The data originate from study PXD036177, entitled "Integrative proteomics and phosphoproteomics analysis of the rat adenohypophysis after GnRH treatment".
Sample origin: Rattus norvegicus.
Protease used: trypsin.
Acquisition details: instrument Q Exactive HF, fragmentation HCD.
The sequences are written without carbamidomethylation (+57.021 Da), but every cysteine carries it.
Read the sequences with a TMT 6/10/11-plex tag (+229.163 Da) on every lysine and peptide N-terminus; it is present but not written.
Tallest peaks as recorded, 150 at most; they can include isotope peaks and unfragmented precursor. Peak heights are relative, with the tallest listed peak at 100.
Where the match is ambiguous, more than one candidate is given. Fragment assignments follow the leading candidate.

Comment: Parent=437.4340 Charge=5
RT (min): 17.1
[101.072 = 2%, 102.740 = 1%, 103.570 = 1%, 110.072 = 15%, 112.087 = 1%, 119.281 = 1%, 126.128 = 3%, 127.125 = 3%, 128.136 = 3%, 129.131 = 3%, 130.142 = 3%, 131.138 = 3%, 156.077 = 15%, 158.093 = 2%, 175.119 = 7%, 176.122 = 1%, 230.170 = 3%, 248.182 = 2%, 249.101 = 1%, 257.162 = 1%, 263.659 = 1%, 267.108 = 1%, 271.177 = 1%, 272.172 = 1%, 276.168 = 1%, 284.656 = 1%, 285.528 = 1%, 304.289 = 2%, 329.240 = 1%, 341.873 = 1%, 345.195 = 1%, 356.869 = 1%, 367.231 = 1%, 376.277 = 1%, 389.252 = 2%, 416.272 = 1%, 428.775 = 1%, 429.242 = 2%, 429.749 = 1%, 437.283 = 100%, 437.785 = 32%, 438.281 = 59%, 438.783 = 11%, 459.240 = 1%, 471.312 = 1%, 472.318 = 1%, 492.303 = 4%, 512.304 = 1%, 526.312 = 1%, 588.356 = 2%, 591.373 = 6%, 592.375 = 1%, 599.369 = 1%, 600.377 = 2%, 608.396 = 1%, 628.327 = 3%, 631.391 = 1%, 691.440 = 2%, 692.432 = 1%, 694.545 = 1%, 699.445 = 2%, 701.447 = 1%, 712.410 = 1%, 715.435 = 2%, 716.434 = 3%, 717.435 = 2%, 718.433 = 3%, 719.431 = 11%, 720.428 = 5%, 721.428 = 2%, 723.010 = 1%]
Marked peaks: y1 +R at 175.119; y2 +T at 276.168; y3 +L at 389.252; y4 +H at 526.312; y4++ at 263.659; y6 +SV at 712.410; b1 +D at 345.195; b2 +N at 459.240; b5+++ +HKD at 356.869; y1-NH3 at 158.093; imm(H) at 110.072; imm(R-NH3) at 112.087; whole tag at 230.170; reporter at 126.128; reporter at 127.125; reporter at 128.136; reporter at 129.131; reporter at 130.142; reporter at 131.138; y1 isotope at 176.122
Plausible peptides: {"DNHKDCSGVSVHLTR": "99%"}
Elemental formula: C85[13C]8H153N27[15N]2O29S | Error: +0.8 ppm | Explained intensity: 16% | Source protein: Peptidylglycine alpha-amidating monooxygenase (Pam, P14925) | Location: 181-195 | Protein's organism: Rattus norvegicus | Observed mass: 2182.134 Da | Order not shown by the fragments: H3-D5, C6-V9, S10-V11